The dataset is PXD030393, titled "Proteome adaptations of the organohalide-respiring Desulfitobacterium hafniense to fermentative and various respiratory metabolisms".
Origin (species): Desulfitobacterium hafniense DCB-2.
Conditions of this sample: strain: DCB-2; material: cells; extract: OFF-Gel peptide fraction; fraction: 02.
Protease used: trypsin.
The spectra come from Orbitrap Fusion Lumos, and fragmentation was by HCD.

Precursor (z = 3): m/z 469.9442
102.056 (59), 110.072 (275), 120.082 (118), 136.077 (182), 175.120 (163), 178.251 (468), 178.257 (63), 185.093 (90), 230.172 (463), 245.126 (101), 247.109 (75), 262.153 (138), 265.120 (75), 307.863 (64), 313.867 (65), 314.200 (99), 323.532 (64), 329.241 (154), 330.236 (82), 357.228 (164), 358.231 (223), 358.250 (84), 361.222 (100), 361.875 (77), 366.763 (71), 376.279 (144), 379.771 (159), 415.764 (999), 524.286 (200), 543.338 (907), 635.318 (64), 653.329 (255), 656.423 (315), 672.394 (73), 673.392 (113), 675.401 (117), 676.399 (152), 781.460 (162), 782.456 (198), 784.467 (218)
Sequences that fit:
#1 [+229.1629]-VVDLVEYVSR (99%)
Elemental formula: C61[13C]4H107N14[15N]O19
Calculated monoisotopic mass: 1406.7972 Da
Mass error: +9.6 ppm
Matched intensity: 41%
Backbone bonds with an ion: 8 of 9
Peak labels: 102.056 is imm. E; 136.077 is imm. Y; 175.120 is y1; 230.172 is tag ion; 245.126 is y2-NH3; 262.153 is y2; 329.241 is b1; 361.222 is y3; 524.286 is y4; 543.338 is b3; 635.318 is y5-H2O; 653.329 is y5; 656.423 is b4